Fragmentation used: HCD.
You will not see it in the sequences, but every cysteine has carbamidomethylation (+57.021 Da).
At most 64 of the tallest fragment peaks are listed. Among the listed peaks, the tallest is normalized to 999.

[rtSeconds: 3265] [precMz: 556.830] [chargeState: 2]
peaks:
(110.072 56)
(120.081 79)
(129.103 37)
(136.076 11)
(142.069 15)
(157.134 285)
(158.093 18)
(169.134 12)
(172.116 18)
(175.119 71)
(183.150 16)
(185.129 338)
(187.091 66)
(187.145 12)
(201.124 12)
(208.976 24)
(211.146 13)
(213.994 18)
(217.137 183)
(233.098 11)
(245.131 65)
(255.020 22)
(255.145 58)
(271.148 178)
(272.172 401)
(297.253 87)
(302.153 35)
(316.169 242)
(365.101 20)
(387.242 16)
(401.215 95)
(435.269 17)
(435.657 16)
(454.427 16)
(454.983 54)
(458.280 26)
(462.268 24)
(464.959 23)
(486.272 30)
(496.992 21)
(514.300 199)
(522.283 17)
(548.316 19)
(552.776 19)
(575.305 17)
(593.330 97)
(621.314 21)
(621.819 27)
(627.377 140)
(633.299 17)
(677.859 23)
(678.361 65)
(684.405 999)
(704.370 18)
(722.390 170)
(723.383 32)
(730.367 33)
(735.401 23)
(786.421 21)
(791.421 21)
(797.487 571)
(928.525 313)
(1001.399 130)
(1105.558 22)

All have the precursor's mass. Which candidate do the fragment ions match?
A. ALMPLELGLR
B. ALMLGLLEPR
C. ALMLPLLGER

B

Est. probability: 99%
Peak identities: 157.134: a2, 158.093: y1-NH3, 175.119: y1, 185.129: b2, 217.137: internal LM-CO, 245.131: internal LM, 255.145: y2-NH3, 272.172: y2, 302.153: internal MLG, 316.169: b3, 401.215: y3, 458.280: a5, 486.272: b5, 514.300: y4, 548.316: prec-NH3^2, 627.377: y5, 684.405: y6, 797.487: y7, 928.525: y8